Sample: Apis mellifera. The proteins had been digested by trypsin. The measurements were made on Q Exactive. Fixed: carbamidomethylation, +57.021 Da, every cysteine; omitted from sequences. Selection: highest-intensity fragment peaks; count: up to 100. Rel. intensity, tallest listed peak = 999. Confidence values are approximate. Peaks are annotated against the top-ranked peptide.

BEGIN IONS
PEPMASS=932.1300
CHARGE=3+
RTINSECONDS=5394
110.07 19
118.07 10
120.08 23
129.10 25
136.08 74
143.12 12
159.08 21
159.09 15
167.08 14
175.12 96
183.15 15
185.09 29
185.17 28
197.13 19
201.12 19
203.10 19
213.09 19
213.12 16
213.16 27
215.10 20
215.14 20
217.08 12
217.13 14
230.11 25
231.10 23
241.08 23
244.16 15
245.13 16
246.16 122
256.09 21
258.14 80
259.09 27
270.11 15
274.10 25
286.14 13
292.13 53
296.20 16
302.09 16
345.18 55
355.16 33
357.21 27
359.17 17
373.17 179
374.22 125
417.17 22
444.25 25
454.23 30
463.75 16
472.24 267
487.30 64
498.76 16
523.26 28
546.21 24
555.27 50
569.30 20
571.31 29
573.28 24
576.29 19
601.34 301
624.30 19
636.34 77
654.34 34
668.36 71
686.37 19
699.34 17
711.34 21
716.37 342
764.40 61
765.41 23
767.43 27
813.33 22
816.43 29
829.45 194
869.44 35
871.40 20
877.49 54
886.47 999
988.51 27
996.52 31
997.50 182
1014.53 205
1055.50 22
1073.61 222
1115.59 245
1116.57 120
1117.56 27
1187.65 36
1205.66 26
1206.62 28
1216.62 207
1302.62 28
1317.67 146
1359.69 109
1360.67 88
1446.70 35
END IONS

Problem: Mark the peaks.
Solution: [(120.08, "imm F"), (159.08, "internal-TG"), (175.12, "y1"), (185.09, "internal-TT-H2O"), (197.13, "internal-TL-H2O"), (201.12, "internal-VT"), (203.10, "internal-TT"), (213.09, "internal-TE-H2O"), (215.10, "b2"), (215.14, "internal-TL"), (217.08, "internal-DT"), (230.11, "internal-TQ"), (231.10, "internal-TE"), (241.08, "internal-EE-H2O"), (246.16, "y2"), (256.09, "internal-DTG-H2O"), (258.14, "internal-TGV"), (259.09, "internal-EE"), (274.10, "internal-DTG"), (286.14, "internal-GLD"), (345.18, "a4"), (355.16, "b4-H2O"), (357.21, "internal-TGVV"), (373.17, "b4"), (374.22, "y3"), (444.25, "a5"), (454.23, "b5-H2O"), (472.24, "b5"), (487.30, "y4"), (498.76, "y9-H2O++"), (571.31, "b6"), (601.34, "y5"), (654.34, "b7-H2O"), (699.34, "y6-NH3"), (716.37, "y6"), (767.43, "b8-H2O"), (829.45, "y7"), (869.44, "y8-NH3"), (886.47, "y8"), (996.52, "y9-H2O"), (997.50, "y9-NH3"), (1014.53, "y9"), (1115.59, "y10"), (1216.62, "y11"), (1317.67, "y12"), (1446.70, "y13")]

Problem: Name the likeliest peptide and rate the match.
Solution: VDTGVVTLFGTEEETTTQGLDNLQAR, probability 0.99

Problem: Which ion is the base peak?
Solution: Ion: y8. m/z: 886.47. Corresponds to the last 8 residues (GLDNLQAR), charge 1+.

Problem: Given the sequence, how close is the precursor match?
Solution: Theoretical m/z 932.1296; mass error +0.5 ppm.

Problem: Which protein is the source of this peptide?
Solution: Fructose-bisphosphate aldolase (LOC550785, A0A7M7R9E8), residues 111 to 136.